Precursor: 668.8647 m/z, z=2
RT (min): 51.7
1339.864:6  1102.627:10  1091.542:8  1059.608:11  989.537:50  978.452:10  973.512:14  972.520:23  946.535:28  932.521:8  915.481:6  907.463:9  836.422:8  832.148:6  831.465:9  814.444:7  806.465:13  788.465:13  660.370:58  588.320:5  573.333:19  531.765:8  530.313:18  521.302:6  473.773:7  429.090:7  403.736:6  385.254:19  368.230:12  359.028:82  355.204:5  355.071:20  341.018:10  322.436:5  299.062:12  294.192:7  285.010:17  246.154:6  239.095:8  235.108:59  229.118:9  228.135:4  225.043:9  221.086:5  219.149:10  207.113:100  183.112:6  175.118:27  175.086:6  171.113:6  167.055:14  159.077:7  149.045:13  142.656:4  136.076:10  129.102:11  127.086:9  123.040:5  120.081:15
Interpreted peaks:
- y1, 175.118
- y3, 385.254
- y5, 573.333
- y6, 660.370
- y7, 831.465
- y8, 932.521
- y9, 989.537
- y10, 1102.627
- b2, 235.108
- y3-NH3, 368.230
- y7-NH3, 814.444
- y8-NH3, 915.481
- y9-NH3, 972.520
- a2, 207.113
- internal-GT, 159.077
- internal-IG, 171.113
- imm F, 120.081
Best candidate: SFIGTK[Carbamyl]SSTPLR - 90%
Mods: carbamylation on K6 | Calculated monoisotopic mass: 1335.7147 Da | Precursor error: +0.1 ppm | Intensity explained: 48% | Bond coverage: 8 of 11 | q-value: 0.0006 | Protein match: Ligand-gated channel (GCM10007049_12060, A0A918PTV3) | Position in protein: 108-119 | Protein's organism: Echinicola pacifica | Neutral mass: 1335.715 Da | Order not fixed by the main ion series: S1-F2, S8-T9, P10-L11

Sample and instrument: The sample was digested using trypsin.